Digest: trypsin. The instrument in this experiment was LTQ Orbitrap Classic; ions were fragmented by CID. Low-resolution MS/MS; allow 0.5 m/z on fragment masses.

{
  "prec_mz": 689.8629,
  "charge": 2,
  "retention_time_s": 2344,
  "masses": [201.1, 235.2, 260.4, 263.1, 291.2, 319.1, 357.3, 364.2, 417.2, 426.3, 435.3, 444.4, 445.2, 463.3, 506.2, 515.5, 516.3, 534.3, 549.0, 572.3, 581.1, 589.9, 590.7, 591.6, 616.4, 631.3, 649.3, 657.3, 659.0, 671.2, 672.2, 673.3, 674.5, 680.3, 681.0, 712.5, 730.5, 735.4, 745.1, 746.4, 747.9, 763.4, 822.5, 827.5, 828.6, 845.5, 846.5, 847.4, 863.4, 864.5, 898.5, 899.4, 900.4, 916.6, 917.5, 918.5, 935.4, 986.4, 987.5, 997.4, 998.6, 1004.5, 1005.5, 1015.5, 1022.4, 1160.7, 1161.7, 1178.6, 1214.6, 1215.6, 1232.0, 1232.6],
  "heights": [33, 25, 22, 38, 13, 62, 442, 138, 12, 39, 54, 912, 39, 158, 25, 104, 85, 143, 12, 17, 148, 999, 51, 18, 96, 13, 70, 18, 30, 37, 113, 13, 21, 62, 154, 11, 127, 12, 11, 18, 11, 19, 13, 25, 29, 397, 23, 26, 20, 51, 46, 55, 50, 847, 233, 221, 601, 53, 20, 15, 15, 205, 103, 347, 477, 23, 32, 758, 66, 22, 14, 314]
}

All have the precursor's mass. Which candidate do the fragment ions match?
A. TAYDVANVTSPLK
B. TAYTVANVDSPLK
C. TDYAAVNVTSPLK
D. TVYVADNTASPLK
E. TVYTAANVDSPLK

D, TVYVADNTASPLK.

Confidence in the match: secure, 99%
Fragment ions:
mz,ion
260.4,y2
357.3,y3
444.4,y4
515.5,y5
616.4,y6
730.5,y7
845.5,y8
916.6,y9
1015.5,y10
1178.6,y11
589.9,y11^2
201.1,b2
364.2,b3
463.3,b4
534.3,b5
649.3,b6
763.4,b7
864.5,b8
935.4,b9
1022.4,b10
1232.6,b12
426.3,y4-18
827.5,y8-18
898.5,y9-18
899.4,y9-17
1160.7,y11-18
1161.7,y11-17
581.1,y11-18^2
746.4,b7-17
847.4,b8-17
1004.5,b10-18
1214.6,b12-18
435.3,a4
681.0,p-18^2